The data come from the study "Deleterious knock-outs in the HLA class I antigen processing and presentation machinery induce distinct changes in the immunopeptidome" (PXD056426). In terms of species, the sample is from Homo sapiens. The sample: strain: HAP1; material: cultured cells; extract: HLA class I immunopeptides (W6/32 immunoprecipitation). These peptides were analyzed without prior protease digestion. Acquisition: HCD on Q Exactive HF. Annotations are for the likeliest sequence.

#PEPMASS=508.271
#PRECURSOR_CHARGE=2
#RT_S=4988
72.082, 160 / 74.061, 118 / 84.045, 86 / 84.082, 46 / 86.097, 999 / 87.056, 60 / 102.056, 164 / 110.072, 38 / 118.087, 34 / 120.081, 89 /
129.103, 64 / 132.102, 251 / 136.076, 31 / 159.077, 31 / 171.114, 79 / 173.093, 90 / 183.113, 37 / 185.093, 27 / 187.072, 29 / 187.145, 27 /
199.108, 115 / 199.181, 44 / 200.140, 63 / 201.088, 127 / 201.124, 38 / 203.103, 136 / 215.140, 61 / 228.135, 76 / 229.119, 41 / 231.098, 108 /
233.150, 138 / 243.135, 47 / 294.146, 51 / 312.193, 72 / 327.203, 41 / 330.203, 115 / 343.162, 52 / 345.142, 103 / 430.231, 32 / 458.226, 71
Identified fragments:
  86.097 L/I immonium
  132.102 y1
  102.056 E immonium
  72.082 V immonium
  233.150 y2
  203.103 a2
  74.061 a1
  199.108 int PT
  330.203 y3
  231.098 b2
  345.142 b3
  84.045 E-H2O immonium
  171.114 int PT-CO
  228.135 int NL
  312.193 y3-H2O
  458.226 b4
  200.140 int NL-CO
  215.140 y2-H2O
  87.056 N immonium
  327.203 int NLV
  229.119 int VE
  201.124 int VE-CO
  430.231 a4
Peptide candidates:
- TENLVEPTL (almost certain, 99%)
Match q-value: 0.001
Source protein: Bridge-like lipid transfer protein family member 2 (BLTP2, Q14667)
Position in protein: 258-266
Precursor neutral mass: 1014.527 Da